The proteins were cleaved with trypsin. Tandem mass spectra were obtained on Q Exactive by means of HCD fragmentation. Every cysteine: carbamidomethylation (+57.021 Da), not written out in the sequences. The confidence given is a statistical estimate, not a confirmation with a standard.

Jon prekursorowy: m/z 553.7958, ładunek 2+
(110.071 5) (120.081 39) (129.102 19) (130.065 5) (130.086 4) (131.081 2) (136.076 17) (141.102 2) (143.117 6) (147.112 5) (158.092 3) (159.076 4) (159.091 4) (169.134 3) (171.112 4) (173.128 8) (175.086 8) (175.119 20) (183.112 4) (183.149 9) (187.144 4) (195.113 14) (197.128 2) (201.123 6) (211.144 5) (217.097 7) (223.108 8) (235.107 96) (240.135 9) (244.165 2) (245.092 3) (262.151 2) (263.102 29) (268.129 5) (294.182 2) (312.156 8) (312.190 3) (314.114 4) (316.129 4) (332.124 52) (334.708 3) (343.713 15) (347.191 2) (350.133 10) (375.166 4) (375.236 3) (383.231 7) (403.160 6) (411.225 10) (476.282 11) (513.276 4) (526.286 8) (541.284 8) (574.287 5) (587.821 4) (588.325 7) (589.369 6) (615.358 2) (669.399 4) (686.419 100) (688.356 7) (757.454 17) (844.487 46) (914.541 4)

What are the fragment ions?
ion	m/z
y1 +R	175.119
y2 +S	262.151
y3 +I	375.236
y4 +T	476.282
y5 +L	589.369
y6 +P	686.419
y6²⁺	343.713
y7 +A	757.454
y8 +S	844.487
b2 +DF	263.102
b3 +S	350.133
y1-NH3	158.092
y6-H2O²⁺	334.708
b2-H2O	245.092
b3-H2O	332.124
b4-H2O	403.160
a2	235.107
SA-CO internal	131.081
SA internal	159.076
IS-CO internal	173.128
IS-H2O internal	183.112
PL-CO internal	183.149
IS internal	201.123
PL internal	211.144
PLT-H2O internal	294.182
PLT internal	312.190
APLT internal	383.231
Imm-F	120.081

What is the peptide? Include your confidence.
DFSAPLTISR (confidence 99%)

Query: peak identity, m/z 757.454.
The m/z 757.454 peak is y7, meaning the last 7 residues (APLTISR), charge 1+.

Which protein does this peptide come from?
PDZ and LIM domain protein 4 (PDLIM4, P50479), residues 22 to 31.